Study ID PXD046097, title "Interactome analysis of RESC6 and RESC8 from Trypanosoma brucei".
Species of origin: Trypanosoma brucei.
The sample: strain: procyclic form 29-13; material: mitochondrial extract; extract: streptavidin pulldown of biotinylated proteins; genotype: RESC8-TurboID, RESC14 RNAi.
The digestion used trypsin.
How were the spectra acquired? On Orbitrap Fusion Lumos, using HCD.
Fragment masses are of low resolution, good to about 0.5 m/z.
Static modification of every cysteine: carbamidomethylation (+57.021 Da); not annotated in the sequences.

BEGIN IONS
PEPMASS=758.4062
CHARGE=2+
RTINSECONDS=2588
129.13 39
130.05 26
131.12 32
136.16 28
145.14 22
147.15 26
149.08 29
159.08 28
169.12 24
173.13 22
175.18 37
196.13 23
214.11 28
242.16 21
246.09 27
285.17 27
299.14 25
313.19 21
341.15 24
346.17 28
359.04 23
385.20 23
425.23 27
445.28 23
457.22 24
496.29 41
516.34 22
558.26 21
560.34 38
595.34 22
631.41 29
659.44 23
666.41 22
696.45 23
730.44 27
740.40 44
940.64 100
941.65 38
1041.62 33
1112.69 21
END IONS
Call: GSSATATPLVDAVAQK (99%)
Modifications: none; Calculated mass: 1514.7940 Da; Intensity explained: 44%; Protein's organism: Trypanosoma brucei; Observed mass: 1514.798 Da; Order not shown by the fragments: G1-S2, S3-T5, P8-L9, A14-Q15
Peak annotations:
147.15: y(1)
346.17: y(3)
445.28: y(4)
516.34: y(5)
631.41: y(6)
730.44: y(7)
940.64: y(9)
1041.62: y(10)
1112.69: y(11)
145.14: b(2)
129.13: y(1)-H2O
214.11: b(3)-H2O
285.17: b(4)-H2O
457.22: b(6)-H2O
558.26: b(7)-H2O
941.65: y(9) isotope